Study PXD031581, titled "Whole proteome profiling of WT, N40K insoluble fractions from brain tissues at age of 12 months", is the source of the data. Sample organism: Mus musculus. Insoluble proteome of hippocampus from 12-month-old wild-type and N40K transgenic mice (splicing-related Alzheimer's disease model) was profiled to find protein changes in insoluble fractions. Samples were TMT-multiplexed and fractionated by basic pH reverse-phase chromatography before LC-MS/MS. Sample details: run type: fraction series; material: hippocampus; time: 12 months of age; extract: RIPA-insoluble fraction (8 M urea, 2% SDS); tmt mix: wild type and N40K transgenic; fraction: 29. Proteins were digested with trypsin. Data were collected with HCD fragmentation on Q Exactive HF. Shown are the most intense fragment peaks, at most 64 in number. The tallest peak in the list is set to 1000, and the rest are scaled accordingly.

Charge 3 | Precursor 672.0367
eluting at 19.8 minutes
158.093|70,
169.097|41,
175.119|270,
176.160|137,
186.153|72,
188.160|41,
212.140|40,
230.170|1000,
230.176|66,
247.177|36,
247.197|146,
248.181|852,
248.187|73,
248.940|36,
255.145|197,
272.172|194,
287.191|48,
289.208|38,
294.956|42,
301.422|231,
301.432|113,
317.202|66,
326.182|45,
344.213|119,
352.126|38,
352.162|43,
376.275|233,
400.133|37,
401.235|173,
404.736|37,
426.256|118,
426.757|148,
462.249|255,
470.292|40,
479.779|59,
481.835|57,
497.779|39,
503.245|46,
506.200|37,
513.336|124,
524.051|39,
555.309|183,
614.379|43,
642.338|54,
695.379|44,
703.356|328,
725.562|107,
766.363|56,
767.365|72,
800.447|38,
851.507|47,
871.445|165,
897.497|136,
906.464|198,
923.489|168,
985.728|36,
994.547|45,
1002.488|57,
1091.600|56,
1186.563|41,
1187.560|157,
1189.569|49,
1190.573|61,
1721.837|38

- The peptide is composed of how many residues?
  The peptide is 16 residues long.

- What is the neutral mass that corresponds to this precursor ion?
  A neutral mass of 2013.088 Da follows from (m/z − 1.00728) × 3.

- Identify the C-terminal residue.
  That is lysine (K).

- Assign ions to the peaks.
  376.28 is y1, 513.34 is y2, 614.38 is y3, 800.45 is y5, 897.50 is y6, 994.55 is y7, 497.78 is y7++, 1091.60 is y8, 287.19 is b1, 344.21 is b2, 401.24 is b3, 555.31 is b5, 404.74 is b7++, 923.49 is b8, 462.25 is b8++, 906.46 is b8-NH3, 230.17 is whole tag

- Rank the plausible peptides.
  (+229.16)-GGGPGPRDPPPGETHK(+229.16) (confidence 99%)
Looks chimeric with: (+229.16)-SANSNPAMAPR/2 at m/z 672.85, with 175.12 is y1, 272.17 is y2, 642.34 is y6, 703.36 is b5, 871.45 is b7, 1002.49 is b8